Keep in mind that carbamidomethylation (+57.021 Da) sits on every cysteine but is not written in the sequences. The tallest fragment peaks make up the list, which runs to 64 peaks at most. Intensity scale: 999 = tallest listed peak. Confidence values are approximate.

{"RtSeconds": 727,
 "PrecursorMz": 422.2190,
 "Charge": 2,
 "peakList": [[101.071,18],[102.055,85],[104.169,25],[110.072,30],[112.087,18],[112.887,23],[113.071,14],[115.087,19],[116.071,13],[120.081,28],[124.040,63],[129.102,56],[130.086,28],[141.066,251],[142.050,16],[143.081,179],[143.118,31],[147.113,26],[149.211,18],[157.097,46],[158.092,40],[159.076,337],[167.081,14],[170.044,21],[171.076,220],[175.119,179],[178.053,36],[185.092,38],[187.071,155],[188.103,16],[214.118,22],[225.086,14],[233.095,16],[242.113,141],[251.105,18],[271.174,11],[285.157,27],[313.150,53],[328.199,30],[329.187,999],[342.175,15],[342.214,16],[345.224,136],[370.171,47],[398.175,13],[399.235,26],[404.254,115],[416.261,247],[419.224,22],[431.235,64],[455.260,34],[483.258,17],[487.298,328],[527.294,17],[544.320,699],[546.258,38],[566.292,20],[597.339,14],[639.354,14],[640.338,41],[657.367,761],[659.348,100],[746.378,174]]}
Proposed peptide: GEP(+15.99)GAAGIR - 0.90
Mods: oxidation on P3
Molecular formula: C34H58N12O13
Calculated mass: 842.4246 Da
Mass error: -1.4 ppm
Bond coverage: 6 of 8
Observed mass: 842.423 Da
Residues whose order the peaks leave open: G1-E2, G7-I8
Peak assignments: 175.119 (y1), 345.224 (y3), 416.261 (y4), 487.298 (y5), 544.320 (y6), 657.367 (y7), 329.187 (y7++), 187.071 (b2), 158.092 (y1-NH3), 271.174 (y2-NH3), 328.199 (y3-NH3), 399.235 (y4-NH3), 527.294 (y6-NH3), 640.338 (y7-NH3), 159.076 (a2), 115.087 (int. AA-CO), 143.081 (int. AA), 171.076 (int. P(+15.99)G), 242.113 (int. P(+15.99)GA), 313.150 (int. P(+15.99)GAA), 370.171 (int. P(+15.99)GAAG), 483.258 (int. P(+15.99)GAAGI), 102.055 (Imm-E), 112.087 (Imm-R-NH3)

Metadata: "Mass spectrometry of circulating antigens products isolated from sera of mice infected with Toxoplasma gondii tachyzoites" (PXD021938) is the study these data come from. The study looks for circulating Toxoplasma gondii antigens in the serum of mice with acute infection with the virulent RH strain. Serum taken 60 h after challenge was immunoprecipitated with anti-excretory-secretory antigen serum and the pulled-down proteins were identified by LC-MS/MS. The single run holds this one pull-down. Sample conditions: organism: Mus musculus infected with Toxoplasma gondii; material: serum; treatment: infection with T. gondii RH tachyzoites; time: 60 h post-infection; extract: immunoprecipitation with anti-ESA mouse serum, SDS-PAGE. Digestion enzyme: trypsin. Spectra from Q Exactive HF.